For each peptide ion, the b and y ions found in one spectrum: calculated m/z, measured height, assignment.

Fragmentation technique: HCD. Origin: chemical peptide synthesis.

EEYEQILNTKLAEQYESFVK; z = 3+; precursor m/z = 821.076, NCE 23
147.113 9 y1
259.092 19 b2
393.250 4 y3
422.156 6 b3
480.282 6 y4
515.248 2 y8²⁺
551.198 4 b4
607.309 2 y10²⁺
609.324 6 y5
671.356 9 y11²⁺
679.257 6 b5
681.351 2 b11²⁺
721.880 17 y12²⁺
772.388 19 y6
778.901 47 y13²⁺
781.391 4 b13²⁺
792.341 9 b6
835.443 100 y14²⁺
891.985 57 y15²⁺
900.446 11 y7
905.425 2 b7
956.015 40 y16²⁺
1020.536 32 y17²⁺
1029.489 17 y8
1100.526 15 y9
1102.068 47 y18²⁺
1213.610 9 y10

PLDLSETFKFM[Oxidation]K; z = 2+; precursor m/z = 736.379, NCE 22
147.113 23 y1
211.144 46 b2
294.148 14 y2
326.171 100 b3
439.255 63 b4
441.217 27 y3
526.287 19 b5
569.312 26 y4
573.797 16 y9²⁺
631.310 96 y10²⁺
655.330 25 b6
663.326 20 b11²⁺
687.852 36 y11²⁺
716.380 21 y5
756.377 12 b7
817.428 44 y6
903.446 14 b8
946.470 42 y7
1031.541 26 b9
1033.502 96 y8
1146.586 34 y9
1178.609 19 b10
1261.613 61 y10
1325.645 12 b11

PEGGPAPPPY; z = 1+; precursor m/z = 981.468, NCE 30
227.103 2 b2
279.134 14 y2
284.124 1 b3
341.146 4 b4
376.187 29 y3
438.198 4 b5
473.239 100 y4
509.235 12 b6
606.288 18 b7
641.329 2 y6
698.351 1 y7
703.341 4 b8

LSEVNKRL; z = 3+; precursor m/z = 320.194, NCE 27
132.102 6 y1
201.123 11 b2
288.203 10 y2
315.208 31 y5²⁺
379.730 15 y6²⁺
414.240 5 b7²⁺
416.298 19 y3
423.246 86 y7²⁺
530.341 83 y4
629.409 100 y5
758.452 5 y6

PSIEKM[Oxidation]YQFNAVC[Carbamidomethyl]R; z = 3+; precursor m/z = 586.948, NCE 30
175.119 19 y1
185.092 43 b2
298.176 6 b3
335.150 29 y2
427.219 16 b4
434.218 39 y3
497.239 13 b8²⁺
505.255 62 y4
555.314 12 b5
570.773 18 b9²⁺
619.298 97 y5
666.813 30 y10²⁺
731.334 25 y11²⁺
766.366 100 y6
787.876 36 y12²⁺
831.392 85 y13²⁺
894.425 29 y7
993.471 4 b8
1057.488 32 y8
1204.524 12 y9